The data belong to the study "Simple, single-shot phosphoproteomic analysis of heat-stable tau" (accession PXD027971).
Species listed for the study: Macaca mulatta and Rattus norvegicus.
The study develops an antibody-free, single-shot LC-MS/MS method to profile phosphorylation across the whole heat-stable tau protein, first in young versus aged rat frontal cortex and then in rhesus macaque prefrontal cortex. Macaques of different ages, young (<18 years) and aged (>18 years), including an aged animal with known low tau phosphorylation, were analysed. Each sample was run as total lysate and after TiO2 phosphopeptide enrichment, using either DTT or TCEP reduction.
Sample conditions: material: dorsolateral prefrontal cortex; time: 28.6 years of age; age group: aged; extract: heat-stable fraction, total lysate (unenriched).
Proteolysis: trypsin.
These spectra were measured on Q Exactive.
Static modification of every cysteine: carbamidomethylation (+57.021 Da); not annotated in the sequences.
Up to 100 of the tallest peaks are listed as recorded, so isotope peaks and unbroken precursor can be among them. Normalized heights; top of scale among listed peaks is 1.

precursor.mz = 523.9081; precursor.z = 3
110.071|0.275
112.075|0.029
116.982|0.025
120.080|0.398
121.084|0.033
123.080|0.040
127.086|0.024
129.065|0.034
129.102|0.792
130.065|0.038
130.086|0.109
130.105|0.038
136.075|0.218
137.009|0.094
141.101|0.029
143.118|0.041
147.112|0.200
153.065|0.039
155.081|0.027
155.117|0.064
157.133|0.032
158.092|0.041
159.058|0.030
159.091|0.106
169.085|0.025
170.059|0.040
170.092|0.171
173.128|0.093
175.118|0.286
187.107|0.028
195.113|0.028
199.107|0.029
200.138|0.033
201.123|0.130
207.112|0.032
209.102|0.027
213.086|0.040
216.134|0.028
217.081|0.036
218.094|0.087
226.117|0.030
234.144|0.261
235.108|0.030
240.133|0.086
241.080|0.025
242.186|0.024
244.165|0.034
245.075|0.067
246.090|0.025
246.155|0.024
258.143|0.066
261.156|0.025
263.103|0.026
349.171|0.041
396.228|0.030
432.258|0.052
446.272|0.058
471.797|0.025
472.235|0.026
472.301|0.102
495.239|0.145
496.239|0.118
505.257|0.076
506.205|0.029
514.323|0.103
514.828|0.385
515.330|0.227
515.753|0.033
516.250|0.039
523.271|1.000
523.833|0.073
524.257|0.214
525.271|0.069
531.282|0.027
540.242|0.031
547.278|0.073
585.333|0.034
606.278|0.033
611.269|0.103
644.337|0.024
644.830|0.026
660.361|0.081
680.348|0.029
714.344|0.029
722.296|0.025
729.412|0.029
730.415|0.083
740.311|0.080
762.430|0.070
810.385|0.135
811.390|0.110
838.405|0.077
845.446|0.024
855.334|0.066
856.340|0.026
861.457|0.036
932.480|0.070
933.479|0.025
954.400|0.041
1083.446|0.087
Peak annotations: y1 147.112 | y2 234.144 | y3 349.171 | y5 611.269 | y6 740.311 | y7 855.334 | y8 954.400 | y9 1083.446 | y10^2 606.278 | b2 246.090 | y1-H2O 129.102 | y1-NH3 130.086 | y2-H2O 216.134 | y6-H2O 722.296 | a2 218.094 | F immonium 120.080 | F immonium+i 121.084 | y1-H2O+i 130.105 | y7+i 856.340
Putative IDs:
  NMIKEVDEDFDSK [confident]
Molecular formula: C66H104N16O26S
Mass error: -0.2 ppm
Observed mass: 1568.702 Da
Residues whose order the peaks leave open: N1-M2, D9-F10